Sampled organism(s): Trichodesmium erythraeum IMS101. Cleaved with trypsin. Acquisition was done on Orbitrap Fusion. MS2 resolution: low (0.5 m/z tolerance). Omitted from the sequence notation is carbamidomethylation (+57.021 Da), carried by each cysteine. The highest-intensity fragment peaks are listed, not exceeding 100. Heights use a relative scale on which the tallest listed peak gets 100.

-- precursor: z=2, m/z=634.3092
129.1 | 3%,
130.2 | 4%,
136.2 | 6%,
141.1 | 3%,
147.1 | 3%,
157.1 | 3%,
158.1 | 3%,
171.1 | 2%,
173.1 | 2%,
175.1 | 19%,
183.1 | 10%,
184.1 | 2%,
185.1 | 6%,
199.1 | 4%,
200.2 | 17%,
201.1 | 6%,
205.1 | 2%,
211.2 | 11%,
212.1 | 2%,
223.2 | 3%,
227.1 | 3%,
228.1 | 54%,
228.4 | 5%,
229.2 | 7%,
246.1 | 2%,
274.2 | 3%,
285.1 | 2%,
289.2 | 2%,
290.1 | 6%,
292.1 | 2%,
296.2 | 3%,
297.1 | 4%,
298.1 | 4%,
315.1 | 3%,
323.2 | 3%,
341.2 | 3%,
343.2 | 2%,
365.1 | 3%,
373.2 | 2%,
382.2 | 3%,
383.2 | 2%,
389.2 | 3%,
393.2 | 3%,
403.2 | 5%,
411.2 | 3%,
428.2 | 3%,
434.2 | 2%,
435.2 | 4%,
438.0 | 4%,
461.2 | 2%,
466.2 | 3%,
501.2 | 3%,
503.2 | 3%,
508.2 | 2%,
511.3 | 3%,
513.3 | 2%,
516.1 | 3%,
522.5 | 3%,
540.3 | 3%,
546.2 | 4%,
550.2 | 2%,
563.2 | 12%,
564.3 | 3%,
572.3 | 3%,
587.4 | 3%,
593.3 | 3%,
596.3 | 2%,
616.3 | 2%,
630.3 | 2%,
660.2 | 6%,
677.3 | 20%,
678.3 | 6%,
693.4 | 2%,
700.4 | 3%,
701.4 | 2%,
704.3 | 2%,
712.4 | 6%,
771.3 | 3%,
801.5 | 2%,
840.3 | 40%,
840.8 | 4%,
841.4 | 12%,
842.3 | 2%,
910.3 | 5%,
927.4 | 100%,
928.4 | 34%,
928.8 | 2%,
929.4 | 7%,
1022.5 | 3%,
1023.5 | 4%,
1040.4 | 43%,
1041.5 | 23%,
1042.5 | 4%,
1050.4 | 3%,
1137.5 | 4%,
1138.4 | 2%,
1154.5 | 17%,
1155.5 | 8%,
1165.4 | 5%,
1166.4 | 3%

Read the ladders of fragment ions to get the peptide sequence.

The precursor m/z of 634.3092 at charge 2+ translates to a neutral mass of 1266.604 Da.

y series, C-terminal end first, starting from the mass of water plus a proton (19.018):
y1 175.1: +156.1 = R
y2 290.1: +115.0 = D
y3 403.2: +113.1 = L/I
y4 563.2: +160.0 = C(+57.02)
y5 677.3: +114.1 = N
y6 840.3: +163.0 = Y
y7 927.4: +87.1 = S
y8 1040.4: +113.0 = L/I
y9 1154.5: +114.1 = N
From the final y ion to the full peptide (MH+): 113.1 = L/I

The b-ion series, read from the N-terminus, with a start of 1.007 (one proton):
b2 228.1: +227.1 = maybe A + R, or K/Q + V, or L/I + N; order not shown
b3 341.2: +113.1 = L/I
b4 428.2: +87.0 = S

matched_peptide = INISYNCLDR; calculated_mass = 1266.603 Da. Caveat: nothing in these steps tells L from I.

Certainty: confident
Peaks accounted for:
175.1	y1
290.1	y2
403.2	y3
563.2	y4
677.3	y5
840.3	y6
927.4	y7
1040.4	y8
1154.5	y9
228.1	b2
341.2	b3
428.2	b4
157.1	y1-H2O
546.2	y4-NH3
660.2	y5-NH3
910.3	y7-NH3
1022.5	y8-H2O
1023.5	y8-NH3
1137.5	y9-NH3
211.2	b2-NH3
323.2	b3-H2O
411.2	b4-NH3
200.2	a2
564.3	y4 13C
678.3	y5 13C
928.4	y7 13C
1041.5	y8 13C
1138.4	y9-NH3 13C
1155.5	y9 13C